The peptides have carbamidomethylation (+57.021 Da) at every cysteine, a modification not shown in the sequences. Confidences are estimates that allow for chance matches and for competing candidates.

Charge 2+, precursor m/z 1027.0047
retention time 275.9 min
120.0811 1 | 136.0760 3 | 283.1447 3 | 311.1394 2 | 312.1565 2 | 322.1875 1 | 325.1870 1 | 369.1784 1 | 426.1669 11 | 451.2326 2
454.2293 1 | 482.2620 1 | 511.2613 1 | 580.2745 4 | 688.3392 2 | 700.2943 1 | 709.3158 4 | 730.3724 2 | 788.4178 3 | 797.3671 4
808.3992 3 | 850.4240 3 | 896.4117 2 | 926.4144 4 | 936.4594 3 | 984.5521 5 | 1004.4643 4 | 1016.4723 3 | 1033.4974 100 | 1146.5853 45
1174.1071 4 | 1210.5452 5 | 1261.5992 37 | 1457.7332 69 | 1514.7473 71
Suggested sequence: YFDLGPVDLPQVEEEFR (99%)
Modifications: none | Molecular formula: C95H137N21O30 | Monoisotopic mass: 2051.9840 Da | Backbone bonds with an ion: 11 of 16 | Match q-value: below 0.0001 | Protein match: Bacterial alpha-2-macroglobulin MG10 domain-containing protein (BN1205_038390, B9QNR2) | Position in protein: 1773-1789 | Precursor neutral mass: 2051.995 Da | Order not shown by the fragments: Y1-F2, P6-V7, P10-V12, F16-R17
Matched peaks:
120.0811 1 imm F | 136.0760 3 imm Y | 283.1447 3 a2 | 311.1394 2 b2 | 312.1565 2 int. PVD | 322.1875 1 y2 | 325.1870 1 int. PQV | 369.1784 1 int. GPVD | 426.1669 11 b3 | 451.2326 2 y3
454.2293 1 int. DLPQ | 482.2620 1 ? | 511.2613 1 ? | 580.2745 4 y4 | 688.3392 2 ? | 700.2943 1 ? | 709.3158 4 y5 | 730.3724 2 ? | 788.4178 3 ? | 797.3671 4 ?
808.3992 3 ? | 850.4240 3 ? | 896.4117 2 ? | 926.4144 4 ? | 936.4594 3 ? | 984.5521 5 ? | 1004.4643 4 ? | 1016.4723 3 y8-NH3 | 1033.4974 100 y8 | 1146.5853 45 y9
1174.1071 4 ? | 1210.5452 5 ? | 1261.5992 37 y10 | 1457.7332 69 y12 | 1514.7473 71 y13

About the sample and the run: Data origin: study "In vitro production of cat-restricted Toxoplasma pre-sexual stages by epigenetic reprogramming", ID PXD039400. The study's record names Homo sapiens and Toxoplasma gondii RH. Sample conditions: strain: RH AP2XII-1 mAID / AP2XI-2 mAID; material: infected human foreskin fibroblast cells; genotype: AP2XII-1 and AP2XI-2 conditional double knockdown (auxin-inducible degron); treatment: indole-3-acetic acid (AP2 depletion); time: 48 h; medium: DMEM with 10% fetal bovine serum. Digestion of the proteins employed trypsin. Instrument: Q Exactive HF.